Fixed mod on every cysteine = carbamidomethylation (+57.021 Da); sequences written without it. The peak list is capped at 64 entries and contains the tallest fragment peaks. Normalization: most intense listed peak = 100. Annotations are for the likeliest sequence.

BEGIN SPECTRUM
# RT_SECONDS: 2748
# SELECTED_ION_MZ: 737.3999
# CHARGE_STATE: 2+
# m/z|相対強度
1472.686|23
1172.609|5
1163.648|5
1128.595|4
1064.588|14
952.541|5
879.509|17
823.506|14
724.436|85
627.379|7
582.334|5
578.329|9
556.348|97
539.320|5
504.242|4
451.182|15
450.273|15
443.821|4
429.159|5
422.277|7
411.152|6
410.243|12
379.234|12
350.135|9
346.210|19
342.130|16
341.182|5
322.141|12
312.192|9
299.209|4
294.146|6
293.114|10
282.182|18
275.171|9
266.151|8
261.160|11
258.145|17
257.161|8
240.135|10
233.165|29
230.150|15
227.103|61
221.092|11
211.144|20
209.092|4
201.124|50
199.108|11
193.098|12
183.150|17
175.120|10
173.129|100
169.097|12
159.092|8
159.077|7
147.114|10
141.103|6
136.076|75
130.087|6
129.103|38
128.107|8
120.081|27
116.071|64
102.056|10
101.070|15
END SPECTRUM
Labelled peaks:
147.11: y1
275.17: y2
346.21: y3
556.35: y5
627.38: y6
724.44: y7
823.51: y8
952.54: y9
1172.61: y11
201.12: b2
1128.60: b11
129.10: y1-H2O
130.09: y1-NH3
257.16: y2-H2O
258.15: y2-NH3
539.32: y5-NH3
341.18: b4-H2O
504.24: b5-H2O
173.13: a2
141.10: int(PA-CO)
159.08: int(TG)
169.10: int(PA)
183.15: int(PL-CO)
193.10: int(GY-CO)
211.14: int(PL)
221.09: int(GY)
266.15: int(PAP)
282.18: int(APL)
293.11: int(YE)
322.14: int(TGY)
350.14: int(GYE)
379.23: int(PAPL)
410.24: int(PLAQ)
450.27: int(PAPLA)
451.18: int(TGYE)
578.33: int(PAPLAQ)
101.07: Q immonium
102.06: E immonium
136.08: Y immonium
Top hit: TVTGYEVPAPLAQK
ID confidence: good
Calculated monoisotopic mass: 1472.7875 Da; Matched intensity: 68%; Protein match: UDP-N-acetylglucosamine 1-carboxyvinyltransferase (murA, A0AA87NT94); Residues: 78-91; Residues whose order the peaks leave open: T1-V2, G4-Y5, P10-L11
Probable second peptide in the scan: TPIVGQPSIPGGPVR [z=2] - y1 175.12, b2 199.11, b3 312.19, y6 582.33, y9 879.51, y11 1064.59, y12 1163.65

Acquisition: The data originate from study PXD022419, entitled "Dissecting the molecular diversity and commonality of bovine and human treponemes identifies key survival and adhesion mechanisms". Sample details: material: cell pellet. Enzyme: trypsin. Instrument used: Q Exactive.